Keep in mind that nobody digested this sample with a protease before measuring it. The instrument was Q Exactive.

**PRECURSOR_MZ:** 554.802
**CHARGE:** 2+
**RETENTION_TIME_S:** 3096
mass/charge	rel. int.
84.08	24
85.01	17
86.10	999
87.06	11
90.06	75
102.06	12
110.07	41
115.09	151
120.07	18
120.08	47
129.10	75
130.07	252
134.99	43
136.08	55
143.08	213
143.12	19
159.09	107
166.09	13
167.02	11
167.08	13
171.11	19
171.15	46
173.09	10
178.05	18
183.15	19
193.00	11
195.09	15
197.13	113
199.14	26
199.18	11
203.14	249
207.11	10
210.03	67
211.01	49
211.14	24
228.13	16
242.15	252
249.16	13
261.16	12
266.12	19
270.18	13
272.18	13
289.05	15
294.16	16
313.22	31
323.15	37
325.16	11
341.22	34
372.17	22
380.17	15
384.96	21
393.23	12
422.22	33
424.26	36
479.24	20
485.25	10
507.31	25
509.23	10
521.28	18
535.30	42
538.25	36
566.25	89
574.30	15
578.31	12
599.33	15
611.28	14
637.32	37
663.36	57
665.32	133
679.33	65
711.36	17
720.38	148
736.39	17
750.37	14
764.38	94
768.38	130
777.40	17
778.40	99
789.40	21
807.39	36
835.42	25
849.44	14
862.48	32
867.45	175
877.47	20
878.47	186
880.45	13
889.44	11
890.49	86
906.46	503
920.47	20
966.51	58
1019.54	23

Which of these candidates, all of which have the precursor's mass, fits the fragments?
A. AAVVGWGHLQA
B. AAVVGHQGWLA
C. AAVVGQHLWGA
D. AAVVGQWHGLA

It's B: AAVVGHQGWLA. b and y ions with a match: 10 for A, 15 for B, 10 for C and 12 for D.

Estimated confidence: 99%
Assigned peaks: 86.10 (L/I immonium), 90.06 (y(1)), 110.07 (H immonium), 115.09 (a(2)), 143.08 (b(2)), 143.12 (internal AV-CO), 159.09 (W immonium), 171.11 (internal AV), 171.15 (internal VV-CO), 195.09 (internal GH), 199.14 (internal VV), 203.14 (y(2)), 242.15 (b(3)), 266.12 (internal HQ), 270.18 (internal AVV), 294.16 (internal VGH), 313.22 (a(4)), 323.15 (internal GHQ), 341.22 (b(4)), 372.17 (internal QGW), 380.17 (internal GHQG), 393.23 (internal VVGH), 422.22 (internal VGHQ), 485.25 (internal QGWL), 507.31 (a(6)), 509.23 (internal HQGW), 535.30 (b(6)), 574.30 (y(5)), 663.36 (b(7)), 711.36 (y(6)), 720.38 (b(8)), 768.38 (y(7)), 867.45 (y(8)), 878.47 (a(9)), 889.44 (b(9)-NH3), 906.46 (b(9)), 966.51 (y(9)), 1019.54 (b(10))